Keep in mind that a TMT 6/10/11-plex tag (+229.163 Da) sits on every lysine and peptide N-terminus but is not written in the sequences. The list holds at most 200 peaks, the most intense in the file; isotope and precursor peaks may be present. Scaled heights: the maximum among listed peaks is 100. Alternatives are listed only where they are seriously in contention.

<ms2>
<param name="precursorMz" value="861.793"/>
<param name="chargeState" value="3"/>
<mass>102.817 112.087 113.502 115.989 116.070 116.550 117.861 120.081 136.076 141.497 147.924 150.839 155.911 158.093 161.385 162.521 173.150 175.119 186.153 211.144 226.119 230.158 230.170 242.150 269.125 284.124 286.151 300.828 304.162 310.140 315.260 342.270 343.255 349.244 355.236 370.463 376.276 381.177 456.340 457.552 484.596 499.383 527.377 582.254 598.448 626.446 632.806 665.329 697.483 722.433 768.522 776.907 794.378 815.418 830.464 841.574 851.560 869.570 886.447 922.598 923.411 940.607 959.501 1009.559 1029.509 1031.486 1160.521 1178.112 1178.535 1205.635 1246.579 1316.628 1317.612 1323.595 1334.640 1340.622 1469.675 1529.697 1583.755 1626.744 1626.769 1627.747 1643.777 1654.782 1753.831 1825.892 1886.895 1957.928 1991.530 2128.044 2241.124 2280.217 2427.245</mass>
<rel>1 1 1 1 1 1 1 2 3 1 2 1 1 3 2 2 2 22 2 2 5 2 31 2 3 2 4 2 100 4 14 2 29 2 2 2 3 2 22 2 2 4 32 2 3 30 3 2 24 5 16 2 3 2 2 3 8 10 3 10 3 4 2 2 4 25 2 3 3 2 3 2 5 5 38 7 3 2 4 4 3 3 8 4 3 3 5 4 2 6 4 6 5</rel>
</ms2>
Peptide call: LLAVAATAPPDAPSREEVFDER
Confidence: 99%
Mods: only the fixed ones
Calculated mass: 2582.3543 Da
Bond coverage: 15 of 21
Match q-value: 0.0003
Measured neutral mass: 2582.357 Da
Order taken from the database: P9-D11, A12-R15, F19-D20
Labelled peaks: y1 = 175.119, y2 = 304.162, y5 = 665.329, y6 = 794.378, y7 = 923.411, y11 = 1334.640, y14 = 1643.777, y17 = 1886.895, y18 = 1957.928, y20 = 2128.044, y21 = 2241.124, b1 = 343.255, b2 = 456.340, b3 = 527.377, b4 = 626.446, b5 = 697.483, b6 = 768.522, b7 = 869.570, b8 = 940.607, b18^2+ = 1009.559, b20 = 2280.217, y1-NH3 = 158.093, y2-H2O = 286.151, y10-NH3 = 1246.579, y11-H2O = 1316.628, y11-NH3 = 1317.612, y13-NH3 = 1529.697, y14-NH3 = 1626.744, b7-H2O = 851.560, b8-H2O = 922.598, a1 = 315.260, a3 = 499.383, a4 = 598.448, a7 = 841.574, AVA internal = 242.150, PDA internal = 284.124, PPD internal = 310.140, LAVA internal = 355.236, APPD internal = 381.177, immonium R-NH3 = 112.087, immonium F = 120.081, whole tag = 230.170, y14-NH3 isotope = 1627.747

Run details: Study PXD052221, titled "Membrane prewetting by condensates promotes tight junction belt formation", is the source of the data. Taxon: Canis lupus familiaris. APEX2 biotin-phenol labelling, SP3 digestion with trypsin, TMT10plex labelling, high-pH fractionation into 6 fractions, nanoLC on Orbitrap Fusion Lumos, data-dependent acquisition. The sample: strain: MDCK-II. The digestion used trypsin. For these measurements the instrument was Orbitrap Fusion Lumos.